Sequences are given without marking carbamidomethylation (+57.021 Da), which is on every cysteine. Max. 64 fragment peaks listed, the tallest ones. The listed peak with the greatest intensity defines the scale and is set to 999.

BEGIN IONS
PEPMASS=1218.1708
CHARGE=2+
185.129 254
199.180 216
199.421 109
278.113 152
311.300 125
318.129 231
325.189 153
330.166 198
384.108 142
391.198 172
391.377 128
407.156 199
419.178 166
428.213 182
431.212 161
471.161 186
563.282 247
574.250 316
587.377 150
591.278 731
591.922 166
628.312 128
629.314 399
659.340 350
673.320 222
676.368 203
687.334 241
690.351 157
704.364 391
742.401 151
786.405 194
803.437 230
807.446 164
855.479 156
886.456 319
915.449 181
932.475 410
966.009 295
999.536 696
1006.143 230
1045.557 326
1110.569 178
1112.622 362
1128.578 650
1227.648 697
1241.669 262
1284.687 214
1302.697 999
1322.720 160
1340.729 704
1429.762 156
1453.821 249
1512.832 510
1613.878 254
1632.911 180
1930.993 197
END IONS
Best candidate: AIENYLVELKEPLTTTDLILF
Probability: 99%
Modifications: none; Theoretical neutral mass: 2434.3247 Da; Matched intensity: 54%; Source protein: Methionine--tRNA ligase, cytoplasmic (MES1, P00958); Taxon: Saccharomyces cerevisiae; Precursor neutral mass: 2434.327 Da; Specificity: one end was not made by the enzyme
Peak identities:
185.129,b2
278.113,int(NY)
318.129,int(TTD)
330.166,int(TDL)
391.198,int(NYL)
407.156,int(ENY)
419.178,int(TTTD)
428.213,b4
431.212,int(TTDL)
563.282,a5
574.250,b5-NH3
591.278,b5
629.314,int(PLTTTD)
676.368,a6
687.334,b6-NH3
704.364,b6
786.405,b7-NH3
803.437,b7
807.446,b14²⁺
915.449,b8-NH3
932.475,b8
966.009,b17²⁺
1045.557,b9
1284.687,b11-H2O
1302.697,b11
1512.832,b13
1613.878,b14
1632.911,y14
1930.993,b17

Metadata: Species sampled: Saccharomyces cerevisiae. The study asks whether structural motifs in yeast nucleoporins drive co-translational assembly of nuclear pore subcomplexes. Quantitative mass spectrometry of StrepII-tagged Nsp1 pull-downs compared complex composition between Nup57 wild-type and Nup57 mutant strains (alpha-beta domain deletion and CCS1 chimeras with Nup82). Experimental condition: material: affinity pull-down eluate. The protease here was trypsin. Measurements were performed with Orbitrap Fusion Lumos as the instrument. Processing: isotope clusters collapsed and converted to charge 1; other peaks left as measured.